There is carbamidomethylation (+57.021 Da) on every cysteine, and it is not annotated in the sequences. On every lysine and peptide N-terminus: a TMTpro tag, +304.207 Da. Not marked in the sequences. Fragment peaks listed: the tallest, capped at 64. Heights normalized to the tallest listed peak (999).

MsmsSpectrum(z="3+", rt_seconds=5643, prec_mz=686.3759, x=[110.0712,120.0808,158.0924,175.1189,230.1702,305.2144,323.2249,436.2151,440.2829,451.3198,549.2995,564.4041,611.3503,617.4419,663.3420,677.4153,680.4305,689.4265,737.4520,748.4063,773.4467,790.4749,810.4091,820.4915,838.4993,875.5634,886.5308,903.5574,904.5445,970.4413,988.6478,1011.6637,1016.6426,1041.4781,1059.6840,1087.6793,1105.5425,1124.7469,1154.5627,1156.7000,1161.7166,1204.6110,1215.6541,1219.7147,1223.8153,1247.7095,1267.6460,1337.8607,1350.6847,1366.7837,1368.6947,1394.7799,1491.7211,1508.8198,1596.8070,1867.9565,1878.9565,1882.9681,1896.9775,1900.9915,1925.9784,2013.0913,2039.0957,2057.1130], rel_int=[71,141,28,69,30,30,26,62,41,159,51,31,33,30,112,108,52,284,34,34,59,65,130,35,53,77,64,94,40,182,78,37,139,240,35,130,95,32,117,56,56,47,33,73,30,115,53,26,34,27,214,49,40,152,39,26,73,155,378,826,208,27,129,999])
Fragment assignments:
- y1, 175.1189
- y4, 436.2151
- y5, 549.2995
- y6, 663.3420
- y7, 810.4091
- y8, 970.4413
- y9, 1041.4781
- y10, 1154.5627
- y11, 1267.6460
- y12, 1368.6947
- y14, 1596.8070
- b3, 689.4265
- b4, 790.4749
- b5, 903.5574
- b6, 1016.6426
- b7, 1087.6793
- b8, 1247.7095
- b9, 1394.7799
- b10, 1508.8198
- y1-NH3, 158.0924
- y12-H2O, 1350.6847
- b4-NH3, 773.4467
- b5-NH3, 886.5308
- a5, 875.5634
- a6, 988.6478
- a7, 1059.6840
- a8, 1219.7147
- a9, 1366.7837
- precursor, 2057.1130
- F immonium, 120.0808
- intact tag, 305.2144
Top hit: RLDTLLACFNLSSSR (confidence 99%)
Formula: C82[13C]7H150N24[15N]2O27S; Calculated monoisotopic mass: 2056.1060 Da; Mass error: -0.1 ppm; Explained intensity: 56%; Backbone bonds with an ion: 11 of 14; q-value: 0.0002; Measured neutral mass: 2056.106 Da; Order not shown by the fragments: L2-D3
Further peaks fit a co-eluting peptide: FHMVDGNVTGEFTDLVPEK (4+), giving y1 451.3198, y3 677.4153, b7 1105.5425, b8 1204.6110, b11 1491.7211

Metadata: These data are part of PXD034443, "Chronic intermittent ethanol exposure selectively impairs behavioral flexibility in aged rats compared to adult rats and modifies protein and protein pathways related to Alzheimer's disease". The sample derives from Rattus norvegicus. Protein cleavage by trypsin. Spectrometer: Q Exactive HF.